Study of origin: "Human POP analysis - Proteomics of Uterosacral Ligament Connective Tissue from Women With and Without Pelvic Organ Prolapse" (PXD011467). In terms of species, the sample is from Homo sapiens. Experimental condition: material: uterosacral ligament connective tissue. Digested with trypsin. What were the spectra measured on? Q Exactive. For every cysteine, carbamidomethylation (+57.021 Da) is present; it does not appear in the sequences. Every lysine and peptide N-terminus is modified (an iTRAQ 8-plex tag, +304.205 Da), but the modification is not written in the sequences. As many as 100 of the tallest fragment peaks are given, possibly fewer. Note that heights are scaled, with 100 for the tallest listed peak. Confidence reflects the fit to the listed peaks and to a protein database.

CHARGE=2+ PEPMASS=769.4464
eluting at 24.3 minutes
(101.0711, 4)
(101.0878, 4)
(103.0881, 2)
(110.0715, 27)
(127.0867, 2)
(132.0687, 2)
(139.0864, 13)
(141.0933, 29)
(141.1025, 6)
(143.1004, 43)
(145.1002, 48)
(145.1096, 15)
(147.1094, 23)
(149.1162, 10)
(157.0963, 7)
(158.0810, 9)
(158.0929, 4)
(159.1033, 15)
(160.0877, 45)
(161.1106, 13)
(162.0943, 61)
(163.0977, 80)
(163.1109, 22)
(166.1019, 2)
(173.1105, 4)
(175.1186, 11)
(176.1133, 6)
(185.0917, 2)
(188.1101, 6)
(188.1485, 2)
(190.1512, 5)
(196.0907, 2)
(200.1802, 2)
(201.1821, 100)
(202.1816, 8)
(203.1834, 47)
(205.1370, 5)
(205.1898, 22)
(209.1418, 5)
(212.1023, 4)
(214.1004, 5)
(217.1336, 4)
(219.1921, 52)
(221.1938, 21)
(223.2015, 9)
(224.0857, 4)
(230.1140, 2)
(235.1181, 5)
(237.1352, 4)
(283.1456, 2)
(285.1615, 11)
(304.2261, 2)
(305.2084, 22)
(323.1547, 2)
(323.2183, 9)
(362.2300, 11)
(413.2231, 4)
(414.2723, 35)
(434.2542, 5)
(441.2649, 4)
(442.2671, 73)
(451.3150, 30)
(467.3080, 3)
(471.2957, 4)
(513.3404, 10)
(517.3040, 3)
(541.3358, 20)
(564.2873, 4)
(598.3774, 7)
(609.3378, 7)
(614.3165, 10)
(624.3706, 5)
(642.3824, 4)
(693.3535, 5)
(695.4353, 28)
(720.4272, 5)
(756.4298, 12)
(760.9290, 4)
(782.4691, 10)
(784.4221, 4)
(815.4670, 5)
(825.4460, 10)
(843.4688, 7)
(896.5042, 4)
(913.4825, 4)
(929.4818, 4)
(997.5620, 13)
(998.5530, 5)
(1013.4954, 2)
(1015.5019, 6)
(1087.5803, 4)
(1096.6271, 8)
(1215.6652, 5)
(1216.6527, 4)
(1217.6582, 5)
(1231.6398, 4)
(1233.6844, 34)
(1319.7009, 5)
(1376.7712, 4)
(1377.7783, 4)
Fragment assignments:
ion	m/z
imm H	110.0715
intact tag	305.2084
b5-H2O²⁺	413.2231
a1	414.2723
b1	442.2671
y1	451.3150
a2	513.3404
b2	541.3358
y2	598.3774
b3-H2O	624.3706
b3	642.3824
y3	695.4353
b4	756.4298
parent-NH3²⁺	760.9290
y4	782.4691
a5	815.4670
b5-H2O	825.4460
b5	843.4688
y5	896.5042
y6	997.5620
b7	1087.5803
y7	1096.6271
Putative peptide: HVTNSPFK (0.99)
Modifications: only the fixed ones
Error: -5.9 ppm
Matched intensity: 26%
Cleavages seen: 7 of 7
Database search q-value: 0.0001
Protein match: Filamin-C (FLNC, Q14315)
Neutral mass: 1536.878 Da